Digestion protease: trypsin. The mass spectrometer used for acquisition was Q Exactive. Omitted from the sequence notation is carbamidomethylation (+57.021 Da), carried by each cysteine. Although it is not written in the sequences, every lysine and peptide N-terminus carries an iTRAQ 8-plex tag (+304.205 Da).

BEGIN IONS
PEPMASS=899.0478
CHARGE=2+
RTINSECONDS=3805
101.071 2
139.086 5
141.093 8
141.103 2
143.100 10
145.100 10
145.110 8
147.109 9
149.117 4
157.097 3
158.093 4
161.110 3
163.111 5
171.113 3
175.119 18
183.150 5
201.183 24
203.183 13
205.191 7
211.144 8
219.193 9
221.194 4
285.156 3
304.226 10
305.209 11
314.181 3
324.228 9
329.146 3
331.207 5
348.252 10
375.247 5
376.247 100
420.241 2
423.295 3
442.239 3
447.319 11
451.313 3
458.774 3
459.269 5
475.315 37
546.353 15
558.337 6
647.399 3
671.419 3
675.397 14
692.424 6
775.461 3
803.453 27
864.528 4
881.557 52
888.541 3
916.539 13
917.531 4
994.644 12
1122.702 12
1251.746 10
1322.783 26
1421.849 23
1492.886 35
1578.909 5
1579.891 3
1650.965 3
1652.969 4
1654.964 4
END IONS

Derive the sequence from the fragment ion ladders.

The neutral mass of the precursor (m/z 899.0478, 2+) is 1796.081 Da.

y series, read from the C-terminus, starting from water plus a proton (19.018):
y1 175.119: +156.101 = R
y? 331.207: +156.088 = a mass that would fit R, or G + V
y? 459.269: +128.062 = Q
y? 558.337: +99.068 = V
y? 671.419: +113.082 = L/I
y? 881.557: +210.138 = a mass that would fit L/I + P
y? 994.644: +113.087 = L/I
y? 1122.702: +128.058 = Q
y? 1251.746: +129.044 = E
y? 1322.783: +71.037 = A
y? 1421.849: +99.066 = V
How far from the last y ion to MH+? 375.24 = A with the terminal +304.21

b series from the N-terminal end, starting value H+ (1.007):
b1 376.247: +375.240 = A with the terminal +304.21
b2 475.315: +99.068 = V
b3 546.353: +71.038 = A
b4 675.397: +129.044 = E
b5 803.453: +128.056 = Q
b6 916.539: +113.086 = L/I

Result: AVAEQL<210.138>LVQ<156.088>R, incomplete where a mass is shown. L is written for L/I.

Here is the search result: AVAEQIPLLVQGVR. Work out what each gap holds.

PL accounts for the 210.138 gap (calc. 210.137).
GV accounts for the 156.088 gap (calc. 156.090).
Total: 1796.083 Da calculated, 1796.081 Da from the precursor.

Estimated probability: 99%
Labelled peaks:
* 101.071 = immonium Q
* 157.097 = int. GV
* 158.093 = y1-NH3
* 171.113 = int. VA
* 175.119 = y1
* 183.150 = int. IP-CO
* 211.144 = int. IP
* 285.156 = int. VQG
* 314.181 = y3-NH3
* 324.228 = int. IPL
* 329.146 = int. AEQ
* 331.207 = y3
* 348.252 = a1
* 376.247 = b1
* 423.295 = int. PLLV
* 442.239 = y4-NH3
* 447.319 = a2
* 459.269 = y4
* 475.315 = b2
* 546.353 = b3
* 558.337 = y5
* 647.399 = a4
* 671.419 = y6
* 675.397 = b4
* 775.461 = a5
* 803.453 = b5
* 864.528 = y8-NH3
* 881.557 = y8
* 888.541 = a6
* 916.539 = b6
* 994.644 = y9
* 1122.702 = y10
* 1251.746 = y11
* 1322.783 = y12
* 1421.849 = y13